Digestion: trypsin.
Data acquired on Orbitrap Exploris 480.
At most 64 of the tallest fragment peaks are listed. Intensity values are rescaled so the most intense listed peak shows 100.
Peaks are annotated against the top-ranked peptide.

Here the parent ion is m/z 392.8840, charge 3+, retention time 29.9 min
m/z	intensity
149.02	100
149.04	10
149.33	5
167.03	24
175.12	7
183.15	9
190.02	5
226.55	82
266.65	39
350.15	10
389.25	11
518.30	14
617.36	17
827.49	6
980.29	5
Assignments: 175.12 [y1], 389.25 [y3], 518.30 [y4], 617.36 [y5], 827.49 [y7], 350.15 [b3]
Leading candidate: PDHPIVETLR
Match confidence: near certain, 99%
Calculated mass: 1175.6299 Da; Precursor error: +0.3 ppm; Matched intensity: 19%; Backbone bonds with an ion: 5 of 9; Specificity: one end was not made by the enzyme